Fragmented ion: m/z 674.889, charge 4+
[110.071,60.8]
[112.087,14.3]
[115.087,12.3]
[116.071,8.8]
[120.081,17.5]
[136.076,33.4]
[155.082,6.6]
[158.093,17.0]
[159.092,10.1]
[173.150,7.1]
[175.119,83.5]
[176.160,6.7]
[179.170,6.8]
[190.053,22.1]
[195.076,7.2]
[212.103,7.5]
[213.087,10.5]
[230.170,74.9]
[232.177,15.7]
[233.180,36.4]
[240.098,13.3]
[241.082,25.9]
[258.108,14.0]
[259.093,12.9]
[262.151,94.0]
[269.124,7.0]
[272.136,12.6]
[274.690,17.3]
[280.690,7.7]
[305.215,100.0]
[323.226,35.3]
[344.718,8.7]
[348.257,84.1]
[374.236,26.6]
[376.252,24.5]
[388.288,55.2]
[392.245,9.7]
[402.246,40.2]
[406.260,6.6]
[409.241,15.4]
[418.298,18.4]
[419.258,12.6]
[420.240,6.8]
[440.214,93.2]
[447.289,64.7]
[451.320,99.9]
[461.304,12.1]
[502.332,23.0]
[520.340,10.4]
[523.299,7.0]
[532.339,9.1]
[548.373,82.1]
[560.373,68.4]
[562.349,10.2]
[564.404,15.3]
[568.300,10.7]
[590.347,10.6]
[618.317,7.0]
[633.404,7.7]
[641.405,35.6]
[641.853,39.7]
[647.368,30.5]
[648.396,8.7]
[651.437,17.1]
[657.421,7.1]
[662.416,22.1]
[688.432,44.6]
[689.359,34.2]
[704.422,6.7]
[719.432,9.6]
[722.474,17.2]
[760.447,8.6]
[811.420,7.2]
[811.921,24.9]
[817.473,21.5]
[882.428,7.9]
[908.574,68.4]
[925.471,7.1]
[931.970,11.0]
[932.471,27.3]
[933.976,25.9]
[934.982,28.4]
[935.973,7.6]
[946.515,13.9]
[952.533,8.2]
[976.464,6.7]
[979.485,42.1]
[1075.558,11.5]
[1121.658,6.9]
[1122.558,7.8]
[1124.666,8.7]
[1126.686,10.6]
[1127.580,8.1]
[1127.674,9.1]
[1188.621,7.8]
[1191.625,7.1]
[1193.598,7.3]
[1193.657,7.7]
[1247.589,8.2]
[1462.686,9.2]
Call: (+304.21)-AALQEEEQASK(+304.21)QINPK(+304.21) (prob. 99%)
PTMs: a TMTpro tag on the N-terminus, a TMTpro tag on K11 and a TMTpro tag on K16
Chemical formula: C99[13C]21H201N25[15N]6O37
Backbone bonds with an ion: 10 of 15
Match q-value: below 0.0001
Observed mass: 2695.527 Da
Peaks accounted for:
451.320,y1
548.373,y2
274.690,y2 2+
662.416,y3
376.252,b1
447.289,b2
560.373,b3
688.432,b4
817.473,b5
946.515,b6
1075.558,b7
348.257,a1
648.396,SK(+304.21)Q internal
719.432,QASK(+304.21) internal
305.215,tag ion

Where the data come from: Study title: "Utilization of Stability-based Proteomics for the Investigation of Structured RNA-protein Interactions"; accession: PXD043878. Origin (species): Homo sapiens. Conditions of this sample: strain: LNCaP; material: nuclear lysate. Proteolytic enzyme: trypsin. Instrument = Orbitrap Exploris 480; fragmentation = HCD.